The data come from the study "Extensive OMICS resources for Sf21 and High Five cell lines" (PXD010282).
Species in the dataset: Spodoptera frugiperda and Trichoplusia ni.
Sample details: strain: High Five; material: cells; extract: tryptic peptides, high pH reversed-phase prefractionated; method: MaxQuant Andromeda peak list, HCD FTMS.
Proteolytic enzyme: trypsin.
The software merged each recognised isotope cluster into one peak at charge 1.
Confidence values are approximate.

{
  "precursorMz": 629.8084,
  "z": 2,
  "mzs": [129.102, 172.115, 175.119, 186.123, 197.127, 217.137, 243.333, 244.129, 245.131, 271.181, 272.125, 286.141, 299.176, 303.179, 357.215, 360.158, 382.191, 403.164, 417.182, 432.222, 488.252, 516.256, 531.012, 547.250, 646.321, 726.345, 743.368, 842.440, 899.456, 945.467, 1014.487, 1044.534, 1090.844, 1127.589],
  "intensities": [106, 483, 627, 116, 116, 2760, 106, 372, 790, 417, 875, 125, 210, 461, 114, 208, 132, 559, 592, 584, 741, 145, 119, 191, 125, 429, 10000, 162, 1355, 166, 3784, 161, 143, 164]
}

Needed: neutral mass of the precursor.
A neutral mass of 1257.602 Da follows from (m/z − 1.00728) × 2.

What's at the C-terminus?
Arginine (R).

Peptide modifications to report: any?
None.

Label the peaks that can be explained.
175.119 = y1, 197.127 = internal VP, 217.137 = a2, 245.131 = b2, 272.125 = internal DGV, 286.141 = internal IDG, 303.179 = y2, 360.158 = b3, 417.182 = b4, 432.222 = y3, 488.252 = a5, 516.256 = b5, 547.250 = y4, 646.321 = y5, 726.345 = y6-NH3, 743.368 = y6, 842.440 = y7, 899.456 = y8, 1014.487 = y9, 1127.589 = y10

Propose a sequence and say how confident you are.
#1 MIDGVPVDEQR | high, 99%

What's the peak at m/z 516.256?
The identity of the m/z 516.256 peak is b5: the first 5 residues (MIDGV), charge 1+.

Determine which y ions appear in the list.
y1, y2, y3, y4, y5, y6, y7, y8, y9 and y10.

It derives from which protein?
Glucosamine-6-phosphate isomerase (LOC113500327, A0A7E5W9J8, Trichoplusia ni), residues 265 to 275.

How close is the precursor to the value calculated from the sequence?
Against the calculated m/z of 629.8084, the error is -0.1 ppm.